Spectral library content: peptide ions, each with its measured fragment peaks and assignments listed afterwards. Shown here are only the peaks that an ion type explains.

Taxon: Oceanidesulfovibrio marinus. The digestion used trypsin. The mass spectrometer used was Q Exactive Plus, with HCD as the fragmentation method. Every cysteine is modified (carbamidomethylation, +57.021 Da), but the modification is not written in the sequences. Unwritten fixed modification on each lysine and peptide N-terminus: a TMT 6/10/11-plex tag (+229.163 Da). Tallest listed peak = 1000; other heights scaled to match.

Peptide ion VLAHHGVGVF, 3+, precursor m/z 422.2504
650.418, 243 <b4>
622.424, 63 <a4>
550.331, 26 <b9++>
513.360, 129 <b3>
500.798, 502 <b8++>
491.793, 56 <b8-H2O++>
472.287, 148 <b7++>
463.283, 15 <b7-H2O++>
442.322, 42 <b2>
413.747, 27 <b6-H2O++>
394.242, 177 <b5++>
351.177, 66 <internal-HGVG>
329.238, 31 <b1>
325.712, 16 <b4++>
294.156, 17 <internal-HGV>
230.170, 24 <whole tag>
195.087, 48 <internal-HG>
166.086, 694 <y1>
120.081, 1000 <immonium F>
110.072, 334 <immonium H>
Confidence: firm, 99%

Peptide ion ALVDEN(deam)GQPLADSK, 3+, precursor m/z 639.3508
1057.535, 648 <b8>
1029.541, 161 <a8>
929.478, 154 <b7>
872.456, 307 <b6>
859.508, 615 <y6>
762.455, 231 <y5>
757.427, 292 <b5>
649.371, 1000 <y4>
628.385, 540 <b4>
578.334, 689 <y3>
513.359, 621 <b3>
463.307, 782 <y2>
430.257, 676 <y6++>
414.290, 349 <b2>
397.207, 145 <internal-PLAD>
376.275, 612 <y1>
360.103, 137 <internal-DEN(deam)>
301.207, 137 <b1>
282.181, 194 <internal-PLA>
273.212, 166 <a1>
245.076, 217 <internal-DE>
230.170, 438 <whole tag>
211.144, 534 <internal-PL>
186.087, 153 <internal-GQ>
183.149, 866 <internal-PL-CO>
173.055, 121 <internal-N(deam)G>
102.055, 214 <immonium E>
101.071, 134 <immonium Q>
Confidence: firm, 99%

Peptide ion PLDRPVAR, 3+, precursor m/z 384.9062
555.335, 484 <b3>
454.281, 163 <b6++>
442.277, 1000 <y4>
440.310, 231 <b2>
356.221, 479 <b4++>
345.224, 216 <y3>
299.692, 890 <y5++>
291.179, 140 <y5-NH3++>
246.156, 186 <y2>
230.170, 595 <whole tag>
221.642, 357 <y4++>
175.119, 900 <y1>
158.092, 261 <y1-NH3>
112.087, 254 <immonium R-NH3>
Confidence: firm, 99%